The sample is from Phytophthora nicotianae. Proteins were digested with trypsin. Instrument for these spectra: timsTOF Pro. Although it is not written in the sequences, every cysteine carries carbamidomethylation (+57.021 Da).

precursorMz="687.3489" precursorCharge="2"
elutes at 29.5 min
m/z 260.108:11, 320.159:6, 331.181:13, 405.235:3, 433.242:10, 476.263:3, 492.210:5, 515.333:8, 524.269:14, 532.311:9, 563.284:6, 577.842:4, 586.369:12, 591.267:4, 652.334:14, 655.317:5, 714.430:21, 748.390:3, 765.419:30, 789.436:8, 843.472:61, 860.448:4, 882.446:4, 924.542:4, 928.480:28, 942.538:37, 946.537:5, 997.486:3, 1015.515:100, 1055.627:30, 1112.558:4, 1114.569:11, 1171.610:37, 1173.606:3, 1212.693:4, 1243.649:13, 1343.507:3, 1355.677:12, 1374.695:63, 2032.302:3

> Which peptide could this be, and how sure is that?
MAGVSYLQYVN[Deamidated]K
Estimated probability: 98%
Alternative assignments: none

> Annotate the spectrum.
y4: 524.269
y5 +Q: 652.334
y6 +L: 765.419
y7 +Y: 928.480
y8 +S: 1015.515
y9 +V: 1114.569
y10 +G: 1171.610
b3 +MAG: 260.108
b10: 1112.558
y6-17: 748.390
y8-18: 997.486
b6-18: 591.267

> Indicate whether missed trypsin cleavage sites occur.
None present.

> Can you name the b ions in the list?
b3 and b10.